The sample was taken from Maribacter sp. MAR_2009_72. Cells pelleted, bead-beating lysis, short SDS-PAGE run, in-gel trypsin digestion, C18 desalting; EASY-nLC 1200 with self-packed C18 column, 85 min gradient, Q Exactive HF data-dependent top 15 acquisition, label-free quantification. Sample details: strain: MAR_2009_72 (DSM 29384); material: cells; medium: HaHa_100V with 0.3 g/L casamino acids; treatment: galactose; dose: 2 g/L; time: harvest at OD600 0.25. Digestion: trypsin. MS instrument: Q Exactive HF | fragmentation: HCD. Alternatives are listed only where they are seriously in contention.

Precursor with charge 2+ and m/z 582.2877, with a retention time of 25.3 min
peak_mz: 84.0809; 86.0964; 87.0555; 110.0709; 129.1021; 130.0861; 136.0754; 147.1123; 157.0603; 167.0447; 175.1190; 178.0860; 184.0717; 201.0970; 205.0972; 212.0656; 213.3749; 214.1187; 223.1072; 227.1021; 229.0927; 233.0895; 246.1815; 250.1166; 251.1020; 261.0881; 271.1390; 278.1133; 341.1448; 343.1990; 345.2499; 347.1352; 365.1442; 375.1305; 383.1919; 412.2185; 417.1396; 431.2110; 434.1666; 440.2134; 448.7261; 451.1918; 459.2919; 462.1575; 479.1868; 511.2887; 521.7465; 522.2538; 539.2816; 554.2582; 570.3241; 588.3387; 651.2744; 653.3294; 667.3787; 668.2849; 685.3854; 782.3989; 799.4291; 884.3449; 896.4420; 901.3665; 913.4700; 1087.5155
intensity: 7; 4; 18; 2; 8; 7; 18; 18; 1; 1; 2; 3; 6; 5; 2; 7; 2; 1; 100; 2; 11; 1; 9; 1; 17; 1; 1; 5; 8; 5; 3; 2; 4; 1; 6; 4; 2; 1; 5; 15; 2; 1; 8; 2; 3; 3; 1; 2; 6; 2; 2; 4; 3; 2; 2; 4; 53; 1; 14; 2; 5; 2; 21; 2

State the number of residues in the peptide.
The peptide is 10 residues long.

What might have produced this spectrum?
{"SYNNPENVVK": "99%"}

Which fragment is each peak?
ion	m/z
a2	223.1072
y6	685.3854
y8	913.4700
imm Y	136.0754
y1	147.1123
imm N	87.0555
b2	251.1020
int PENV	440.2134
y7	799.4291
int NN	229.0927
y2	246.1815
int NPE	341.1448
y1-H2O	129.1021
y4	459.2919
y1-NH3	130.0861
imm K-NH3	84.0809
int PENVV	539.2816
int NN-CO	201.0970
y6^2	343.1990
int YN	278.1133
y8-NH3	896.4420
b3	365.1442
y5	588.3387
y3	345.2499
b4	479.1868
y8-NH3^2	448.7261
b4-NH3	462.1575
b3-H2O	347.1352
y5-H2O	570.3241
b8-NH3	901.3665
y6-H2O	667.3787
int PE	227.1021
b2-H2O	233.0895
int NV	214.1187
a4	451.1918
int YN-CO	250.1166
y7-NH3	782.3989

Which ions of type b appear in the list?
b2, b3 and b4.